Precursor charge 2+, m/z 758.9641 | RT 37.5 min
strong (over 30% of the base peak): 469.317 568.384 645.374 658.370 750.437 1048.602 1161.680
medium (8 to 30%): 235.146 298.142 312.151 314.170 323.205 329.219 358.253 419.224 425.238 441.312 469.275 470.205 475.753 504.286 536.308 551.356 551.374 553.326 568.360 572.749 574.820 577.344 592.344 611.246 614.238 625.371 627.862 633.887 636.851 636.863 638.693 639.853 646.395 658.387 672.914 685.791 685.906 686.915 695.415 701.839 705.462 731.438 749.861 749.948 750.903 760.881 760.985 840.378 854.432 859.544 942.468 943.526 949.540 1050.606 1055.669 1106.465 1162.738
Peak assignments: 329.219: y(3)-H2O+, 425.238: int(PVDL), 469.317: b(4)+, 551.356: b(5)-NH3+, 568.384: b(5)+, 577.344: b(10)-NH3++, 633.887: b(11)-NH3++, 636.863: y(11)-NH3++, 645.374: y(11)++, 658.370: y(6)+, 685.906: b(12)++, 731.438: b(6)+, 749.948: precursor-H2O++, 750.437: precursor-NH3++, 859.544: b(7)+, 949.540: y(8)+, 1048.602: y(9)+, 1055.669: b(9)+, 1161.680: y(10)+
Best candidate: KVQIVYKPVDLSK [99%]
Modified residues: none; Calculated monoisotopic mass: 1515.9025 Da; Explained intensity: 44%; Bonds covered: 8 of 12; Specificity: one end was not made by the enzyme; Order not fixed by the main ion series: K1-V2, P8-V9, D10-S12

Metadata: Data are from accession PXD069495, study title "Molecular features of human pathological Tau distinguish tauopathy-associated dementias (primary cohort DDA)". Source organism: Homo sapiens. Cortex homogenised, sarkosyl-insoluble fraction isolated by ultracentrifugation, FASP trypsin digestion with acrylamide alkylation, C18 desalting; nanoElute C18 90 min gradient on timsTOF Pro in DDA-PASEF mode. Experimental condition: material: cerebral cortex; clinical group: chronic traumatic encephalopathy; extract: sarkosyl-insoluble fraction. Protein digestion was performed with trypsin. The instrument in this experiment was timsTOF Pro.